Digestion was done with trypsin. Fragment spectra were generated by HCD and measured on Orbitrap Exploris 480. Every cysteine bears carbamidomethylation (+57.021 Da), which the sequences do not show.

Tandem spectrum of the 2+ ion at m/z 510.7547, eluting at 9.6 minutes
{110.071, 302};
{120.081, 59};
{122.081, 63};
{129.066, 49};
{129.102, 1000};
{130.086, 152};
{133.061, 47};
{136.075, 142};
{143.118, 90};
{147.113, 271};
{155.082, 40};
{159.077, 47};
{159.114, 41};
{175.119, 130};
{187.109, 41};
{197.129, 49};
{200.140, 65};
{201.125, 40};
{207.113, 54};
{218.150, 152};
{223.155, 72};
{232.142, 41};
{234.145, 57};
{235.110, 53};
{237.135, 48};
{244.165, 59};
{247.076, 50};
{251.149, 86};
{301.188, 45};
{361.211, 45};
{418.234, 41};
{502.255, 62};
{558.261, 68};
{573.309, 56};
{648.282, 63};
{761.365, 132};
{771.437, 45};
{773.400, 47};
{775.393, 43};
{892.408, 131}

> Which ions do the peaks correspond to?
  147.11 y1
  218.15 y2
  418.23 y4
  648.28 y6
  761.37 y7
  892.41 y8
  129.10 y1-H2O
  130.09 y1-NH3
  200.14 y2-H2O
  201.13 y2-NH3

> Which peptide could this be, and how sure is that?
KMIDDAEAK
Est. probability: 0.99

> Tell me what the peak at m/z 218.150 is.
That peak, m/z 218.150, is y2: the last 2 residues (AK), charge 1+.